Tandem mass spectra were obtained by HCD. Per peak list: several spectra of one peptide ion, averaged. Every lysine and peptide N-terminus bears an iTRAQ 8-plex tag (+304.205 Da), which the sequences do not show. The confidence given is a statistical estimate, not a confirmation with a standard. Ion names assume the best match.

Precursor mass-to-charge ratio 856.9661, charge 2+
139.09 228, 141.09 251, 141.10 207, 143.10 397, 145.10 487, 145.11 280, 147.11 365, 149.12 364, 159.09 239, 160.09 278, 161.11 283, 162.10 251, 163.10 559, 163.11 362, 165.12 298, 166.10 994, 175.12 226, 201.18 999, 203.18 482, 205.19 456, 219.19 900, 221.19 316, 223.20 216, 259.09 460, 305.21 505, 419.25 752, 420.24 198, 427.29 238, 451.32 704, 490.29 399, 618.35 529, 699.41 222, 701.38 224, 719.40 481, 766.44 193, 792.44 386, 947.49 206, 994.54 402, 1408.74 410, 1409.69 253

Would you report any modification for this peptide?
The answer is no.

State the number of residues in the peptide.
A total of 9 residues.

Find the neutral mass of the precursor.
With 1.00728 as the proton mass, (m/z − 1.00728) × 2 = 1711.918 Da.

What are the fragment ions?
[(451.32, "y1"), (766.44, "y3"), (994.54, "y5"), (419.25, "b1"), (490.29, "b2"), (618.35, "b3"), (719.40, "b4"), (947.49, "b6"), (701.38, "b4-H2O"), (159.09, "imm W"), (305.21, "tag ion")]

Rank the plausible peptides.
1) NAQTPMWEK: confident, 99%

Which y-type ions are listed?
y1, y3 and y5.

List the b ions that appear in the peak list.
b1, b2, b3, b4 and b6.

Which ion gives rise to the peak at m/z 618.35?
m/z 618.35 is b3: the first 3 residues (NAQ), charge 1+.